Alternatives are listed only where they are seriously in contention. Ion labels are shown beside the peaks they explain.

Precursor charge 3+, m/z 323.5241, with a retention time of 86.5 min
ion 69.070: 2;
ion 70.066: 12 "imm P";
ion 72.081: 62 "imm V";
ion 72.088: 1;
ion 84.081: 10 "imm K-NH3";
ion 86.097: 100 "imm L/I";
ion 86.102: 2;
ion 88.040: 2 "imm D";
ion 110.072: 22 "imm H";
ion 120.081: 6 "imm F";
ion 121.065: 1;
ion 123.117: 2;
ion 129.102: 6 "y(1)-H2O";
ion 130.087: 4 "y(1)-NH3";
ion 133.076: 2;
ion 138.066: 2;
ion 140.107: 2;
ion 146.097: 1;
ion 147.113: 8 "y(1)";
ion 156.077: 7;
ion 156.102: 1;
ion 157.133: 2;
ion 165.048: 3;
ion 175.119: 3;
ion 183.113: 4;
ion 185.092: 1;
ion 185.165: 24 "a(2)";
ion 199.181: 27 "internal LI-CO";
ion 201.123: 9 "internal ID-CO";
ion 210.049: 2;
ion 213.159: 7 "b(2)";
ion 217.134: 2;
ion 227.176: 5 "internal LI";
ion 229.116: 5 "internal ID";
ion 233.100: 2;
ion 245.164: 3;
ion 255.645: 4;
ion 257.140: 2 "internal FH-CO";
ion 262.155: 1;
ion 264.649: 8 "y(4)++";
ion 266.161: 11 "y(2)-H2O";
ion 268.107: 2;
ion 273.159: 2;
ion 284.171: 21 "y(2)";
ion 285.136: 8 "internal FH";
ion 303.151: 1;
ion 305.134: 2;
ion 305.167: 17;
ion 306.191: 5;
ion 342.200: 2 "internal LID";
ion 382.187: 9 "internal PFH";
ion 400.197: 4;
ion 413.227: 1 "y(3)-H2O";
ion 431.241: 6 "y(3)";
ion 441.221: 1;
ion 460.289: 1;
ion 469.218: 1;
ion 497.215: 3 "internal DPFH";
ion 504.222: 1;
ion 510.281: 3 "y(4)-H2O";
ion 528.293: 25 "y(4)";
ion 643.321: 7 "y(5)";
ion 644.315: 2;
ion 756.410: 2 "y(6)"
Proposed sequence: VLIDPFHK (prob. 0.99)
PTMs: none | Share of listed intensity explained: 82% | Bonds covered: 6 of 7 | Protein: Large ribosomal subunit protein eL15 (rpl-15, P91374) | Protein positions: 133-140 | Protein's organism: Caenorhabditis elegans | Neutral mass: 967.550 Da | Stretches of unproven order: V1-L2

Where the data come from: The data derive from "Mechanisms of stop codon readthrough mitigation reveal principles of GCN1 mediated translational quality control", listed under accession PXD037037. Species listed for the study: Caenorhabditis elegans and Homo sapiens. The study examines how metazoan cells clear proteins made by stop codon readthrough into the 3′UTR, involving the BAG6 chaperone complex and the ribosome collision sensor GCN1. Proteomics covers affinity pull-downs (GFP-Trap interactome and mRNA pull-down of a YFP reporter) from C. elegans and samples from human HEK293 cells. Protease: trypsin. The peptide ions were fragmented by HCD; the mass spectrometer was Q Exactive HF.